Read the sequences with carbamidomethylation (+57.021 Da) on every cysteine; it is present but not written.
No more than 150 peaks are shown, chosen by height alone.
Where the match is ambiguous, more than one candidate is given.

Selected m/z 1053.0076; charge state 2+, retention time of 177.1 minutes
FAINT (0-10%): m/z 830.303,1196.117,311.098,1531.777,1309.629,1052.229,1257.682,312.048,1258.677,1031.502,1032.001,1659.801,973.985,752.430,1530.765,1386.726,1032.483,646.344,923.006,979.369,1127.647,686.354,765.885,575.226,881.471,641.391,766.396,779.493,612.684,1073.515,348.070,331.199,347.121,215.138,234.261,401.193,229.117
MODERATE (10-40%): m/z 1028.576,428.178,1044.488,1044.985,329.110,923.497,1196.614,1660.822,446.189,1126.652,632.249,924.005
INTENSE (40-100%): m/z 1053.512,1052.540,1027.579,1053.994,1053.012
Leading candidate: [+43.0058]-DTSVEGSEMVPGKVELQEK
Conf.: 0.99
PTMs: carbamylation on the N-terminus | Formula: C87H145N23O35S | Monoisotopic mass: 2103.9994 Da | Mass error: +0.6 ppm | Explained intensity: 38% | Bonds covered: 10 of 18 | From protein: Regulator of chromosome condensation (RCC1, P18754) | Protein positions: 102-120 | Measured neutral mass: 2104.001 Da | Stretches of unproven order: T2-S3, P11-V14, E15-K19
Explained peaks: int(VE) 229.117, b3-H2O 329.110, b3 347.121, b4-H2O 428.178, b4 446.189, b5 575.226, b6 632.249, y5 646.344, y14(2+) 765.885, b8-H2O 830.303, y18(2+) 973.985, b9 979.369, y9 1027.579, y9 isotope 1028.576, precursor-NH3(2+) 1044.488, precursor-NH3(2+) isotope 1044.985, y10 1126.652, y10 isotope 1127.647, y11 1257.682, y11 isotope 1258.677, y12 1386.726, y14 1530.765, y15 1659.801

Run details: The sample is from Homo sapiens. Conditions of this sample: material: cell lysate tryptic digest; method: 1D RP UHPLC-MS/MS, 480 min gradient. Protease for the digest: trypsin. The experiment used HCD for fragmentation.